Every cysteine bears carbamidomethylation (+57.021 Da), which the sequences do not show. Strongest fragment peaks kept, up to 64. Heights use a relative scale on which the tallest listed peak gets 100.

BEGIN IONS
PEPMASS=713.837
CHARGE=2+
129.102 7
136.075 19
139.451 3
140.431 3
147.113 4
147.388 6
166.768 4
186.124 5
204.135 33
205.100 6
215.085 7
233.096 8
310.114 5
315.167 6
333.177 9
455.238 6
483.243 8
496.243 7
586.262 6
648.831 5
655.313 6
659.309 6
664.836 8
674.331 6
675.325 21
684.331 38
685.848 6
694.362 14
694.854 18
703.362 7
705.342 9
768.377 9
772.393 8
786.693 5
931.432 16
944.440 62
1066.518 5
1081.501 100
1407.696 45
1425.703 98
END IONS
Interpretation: MTIHGDLYYEGK (0.99)
Modified residues: none
Elemental formula: C64H95N15O20S
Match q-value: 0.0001
Identified fragments: y1-H2O 129.10 | Y immonium 136.08 | y1 147.11 | y2-H2O 186.12 | y2 204.14 | a2 205.10 | b2-H2O 215.09 | b2 233.10 | int HGD 310.11 | y3-H2O 315.17 | y3 333.18 | b4 483.24 | y4 496.24 | y5 659.31 | b7 768.38 | y6 772.39 | b8 931.43 | y8 944.44 | y9 1081.50

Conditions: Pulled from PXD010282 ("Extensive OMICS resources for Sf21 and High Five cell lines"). The study covers Spodoptera frugiperda and Trichoplusia ni. Experimental condition: strain: High Five; material: cells; extract: tryptic peptides, high pH reversed-phase prefractionated; method: MaxQuant Andromeda peak list, HCD FTMS. The proteins underwent trypsin digestion. Fragment m/z values are singly charged equivalents where a charge could be assigned, and as recorded otherwise.